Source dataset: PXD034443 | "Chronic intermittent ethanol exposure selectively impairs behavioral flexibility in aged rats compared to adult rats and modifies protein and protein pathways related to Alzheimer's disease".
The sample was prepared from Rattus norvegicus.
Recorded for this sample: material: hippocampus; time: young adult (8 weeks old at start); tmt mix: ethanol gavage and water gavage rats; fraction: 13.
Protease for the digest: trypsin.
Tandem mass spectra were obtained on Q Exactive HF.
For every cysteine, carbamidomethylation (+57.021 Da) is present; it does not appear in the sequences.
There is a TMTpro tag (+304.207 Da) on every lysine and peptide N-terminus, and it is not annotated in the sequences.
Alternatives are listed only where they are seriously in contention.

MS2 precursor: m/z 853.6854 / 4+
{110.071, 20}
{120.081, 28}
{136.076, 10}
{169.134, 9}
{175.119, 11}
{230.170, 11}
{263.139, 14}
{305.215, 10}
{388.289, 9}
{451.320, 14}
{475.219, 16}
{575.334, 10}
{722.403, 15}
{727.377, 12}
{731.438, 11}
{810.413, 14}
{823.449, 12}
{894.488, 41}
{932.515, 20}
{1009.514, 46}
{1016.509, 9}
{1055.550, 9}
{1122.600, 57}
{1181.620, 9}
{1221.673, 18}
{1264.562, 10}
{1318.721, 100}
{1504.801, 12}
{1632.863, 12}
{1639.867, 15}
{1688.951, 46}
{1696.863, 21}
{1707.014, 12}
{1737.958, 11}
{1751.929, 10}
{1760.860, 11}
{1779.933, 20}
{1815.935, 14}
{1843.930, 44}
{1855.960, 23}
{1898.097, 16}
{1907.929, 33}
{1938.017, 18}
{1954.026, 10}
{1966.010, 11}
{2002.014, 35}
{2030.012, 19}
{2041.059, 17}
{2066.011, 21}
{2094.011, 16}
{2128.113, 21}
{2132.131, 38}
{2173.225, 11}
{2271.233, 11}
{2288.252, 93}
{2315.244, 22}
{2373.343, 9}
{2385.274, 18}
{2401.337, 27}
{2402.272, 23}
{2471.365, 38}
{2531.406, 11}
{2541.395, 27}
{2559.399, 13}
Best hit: M[Oxidation]FQM[Oxidation]HSDDKFWPVLDATFVMVAR [99%]
PTMs: oxidation on M1 and oxidation on M4; Calculated monoisotopic mass: 3410.7111 Da; Error: +0.4 ppm; Matched intensity: 43%; Protein match: Acyl-CoA thioesterase 9 (Acot9, Q5U2X8); Location: 184-206; Protein's organism: Rattus norvegicus; Stretches of unproven order: M1-Q3, M4-K9, V19-A22
Identified fragments:
{110.071, 20} H immonium
{120.081, 28} F immonium
{136.076, 10} unknown
{169.134, 9} unknown
{175.119, 11} y1+
{230.170, 11} unknown
{263.139, 14} unknown
{305.215, 10} whole tag
{388.289, 9} unknown
{451.320, 14} unknown
{475.219, 16} unknown
{575.334, 10} y5+
{722.403, 15} y6+
{727.377, 12} b3+
{731.438, 11} unknown
{810.413, 14} b4-CH4SO+
{823.449, 12} y7+
{894.488, 41} y8+
{932.515, 20} unknown
{1009.514, 46} y9+
{1016.509, 9} unknown
{1055.550, 9} unknown
{1122.600, 57} y10+
{1181.620, 9} unknown
{1221.673, 18} y11+
{1264.562, 10} b8-CH4SO+
{1318.721, 100} y12+
{1504.801, 12} y13+
{1632.863, 12} unknown
{1639.867, 15} unknown
{1688.951, 46} unknown
{1696.863, 21} b9-CH4SO+
{1707.014, 12} unknown
{1737.958, 11} unknown
{1751.929, 10} unknown
{1760.860, 11} b9+
{1779.933, 20} unknown
{1815.935, 14} unknown
{1843.930, 44} b10-CH4SO+
{1855.960, 23} unknown
{1898.097, 16} unknown
{1907.929, 33} b10+
{1938.017, 18} unknown
{1954.026, 10} unknown
{1966.010, 11} unknown
{2002.014, 35} unknown
{2030.012, 19} b11-CH4SO+
{2041.059, 17} unknown
{2066.011, 21} a11+
{2094.011, 16} b11+
{2128.113, 21} unknown
{2132.131, 38} unknown
{2173.225, 11} unknown
{2271.233, 11} unknown
{2288.252, 93} unknown
{2315.244, 22} unknown
{2373.343, 9} unknown
{2385.274, 18} unknown
{2401.337, 27} unknown
{2402.272, 23} unknown
{2471.365, 38} unknown
{2531.406, 11} unknown
{2541.395, 27} unknown
{2559.399, 13} unknown